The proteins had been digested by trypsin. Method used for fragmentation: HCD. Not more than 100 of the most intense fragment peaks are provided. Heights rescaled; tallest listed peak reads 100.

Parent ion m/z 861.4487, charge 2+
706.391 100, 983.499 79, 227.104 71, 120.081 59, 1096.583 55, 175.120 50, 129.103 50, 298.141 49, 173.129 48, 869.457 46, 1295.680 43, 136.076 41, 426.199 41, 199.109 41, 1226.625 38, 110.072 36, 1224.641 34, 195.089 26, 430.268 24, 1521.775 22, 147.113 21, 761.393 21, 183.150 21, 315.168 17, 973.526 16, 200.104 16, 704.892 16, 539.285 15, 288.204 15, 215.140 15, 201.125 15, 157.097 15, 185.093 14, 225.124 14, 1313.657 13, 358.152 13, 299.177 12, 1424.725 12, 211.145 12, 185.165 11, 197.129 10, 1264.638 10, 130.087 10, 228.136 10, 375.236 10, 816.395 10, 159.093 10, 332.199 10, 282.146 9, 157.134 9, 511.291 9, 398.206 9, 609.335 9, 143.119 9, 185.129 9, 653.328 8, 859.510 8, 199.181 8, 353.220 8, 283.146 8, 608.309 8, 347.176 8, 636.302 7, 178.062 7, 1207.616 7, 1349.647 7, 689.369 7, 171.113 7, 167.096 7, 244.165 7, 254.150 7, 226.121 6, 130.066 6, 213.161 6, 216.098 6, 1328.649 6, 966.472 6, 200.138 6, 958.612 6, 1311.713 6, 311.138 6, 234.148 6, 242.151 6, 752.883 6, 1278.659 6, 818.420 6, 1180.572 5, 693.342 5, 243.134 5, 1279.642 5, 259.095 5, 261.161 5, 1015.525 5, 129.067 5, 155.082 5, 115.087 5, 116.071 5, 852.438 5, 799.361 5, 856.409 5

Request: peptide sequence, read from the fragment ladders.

The precursor ion at m/z 861.4487 carries charge 2+, so its neutral mass is 1720.883 Da.

Stepping through the y ions from the C-terminus, beginning from water plus a proton (19.018):
y1 175.120: +156.102 = R
y2 288.204: +113.084 = L/I
y3 375.236: +87.032 = S
y5 609.335: +234.099 = possibly A + Y, or F + S, or H + P (order not shown)
y6 706.391: +97.056 = P
y7 869.457: +163.066 = Y
y8 983.499: +114.042 = N
y9 1096.583: +113.084 = L/I
y10 1224.641: +128.058 = Q
y11 1295.680: +71.039 = A
y12 1424.725: +129.045 = E
y13 1521.775: +97.050 = P
From the last y ion to the whole peptide (MH+): 200.12 = possibly L/I + S, or T + V (order not shown)

Reading, N- to C-terminus: <200.12>PEAQLNYP<234.099>SLR (unresolved stretches are given as masses). Read L as L or I.

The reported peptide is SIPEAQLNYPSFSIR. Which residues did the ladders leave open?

SI weighs 200.116, for the gap of 200.12.
SF weighs 234.100, for the gap of 234.099.
The whole peptide comes to 1720.878 Da, against 1720.883 measured.

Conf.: firm
Fragment ions: 175.120: y(1) | 288.204: y(2) | 375.236: y(3) | 609.335: y(5) | 706.391: y(6) | 869.457: y(7) | 983.499: y(8) | 1096.583: y(9) | 1224.641: y(10) | 1295.680: y(11) | 1424.725: y(12) | 1521.775: y(13) | 761.393: y(13)^2+ | 201.125: b(2) | 689.369: y(6)-NH3 | 966.472: y(8)-NH3 | 1207.616: y(10)-NH3 | 1278.659: y(11)-NH3 | 752.883: y(13)-NH3^2+ | 608.309: b(6)-H2O | 173.129: a(2) | 852.438: precursor-H2O^2+ | 157.097: internal PS-CO | 183.150: internal IP-CO | 185.093: internal PS | 199.109: internal PE-CO | 200.104: internal AQ | 200.138: internal LN-CO | 211.145: internal IP | 227.104: internal PE | 228.136: internal LN | 242.151: internal QL | 298.141: internal PEA | 426.199: internal PEAQ | 539.285: internal PEAQL | 653.328: internal PEAQLN | 120.081: F immonium | 136.076: Y immonium